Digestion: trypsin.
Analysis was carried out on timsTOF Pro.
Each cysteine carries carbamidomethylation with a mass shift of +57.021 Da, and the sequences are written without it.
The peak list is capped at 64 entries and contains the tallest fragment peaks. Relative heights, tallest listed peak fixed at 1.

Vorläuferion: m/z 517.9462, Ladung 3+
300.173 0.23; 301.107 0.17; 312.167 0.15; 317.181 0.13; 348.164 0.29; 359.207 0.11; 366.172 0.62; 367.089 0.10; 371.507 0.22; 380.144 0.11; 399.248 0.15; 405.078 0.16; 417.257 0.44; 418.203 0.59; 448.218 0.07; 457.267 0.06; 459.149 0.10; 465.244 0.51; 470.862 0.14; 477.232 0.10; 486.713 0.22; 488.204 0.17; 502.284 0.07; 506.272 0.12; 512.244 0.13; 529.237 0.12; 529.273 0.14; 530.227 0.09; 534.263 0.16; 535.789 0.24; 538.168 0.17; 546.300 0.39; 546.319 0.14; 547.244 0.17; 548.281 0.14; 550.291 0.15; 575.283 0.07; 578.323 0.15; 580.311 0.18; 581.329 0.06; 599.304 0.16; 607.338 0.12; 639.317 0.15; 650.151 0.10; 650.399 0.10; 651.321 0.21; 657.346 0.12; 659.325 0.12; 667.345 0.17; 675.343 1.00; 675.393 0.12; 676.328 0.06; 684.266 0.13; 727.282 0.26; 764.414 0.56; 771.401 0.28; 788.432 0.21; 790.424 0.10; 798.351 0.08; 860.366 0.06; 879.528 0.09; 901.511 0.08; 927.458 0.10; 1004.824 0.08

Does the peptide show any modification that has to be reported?
No reportable modification.

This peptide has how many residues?
A total of 12 residues.

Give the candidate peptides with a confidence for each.
  DLHVWLIEENRK 0.99

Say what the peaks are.
y5 = 675.343, b3 = 366.172, b6 = 764.414, b4 = 465.244, y3 = 417.257, y4 = 546.300, b3-H2O = 348.164, y6-NH3 = 771.401, y8-NH3++ = 535.789, WL internal = 300.173, b5 = 651.321, y6 = 788.432, y3-H2O = 399.248, y4-NH3 = 529.273, EENR internal = 529.237, y7 = 901.511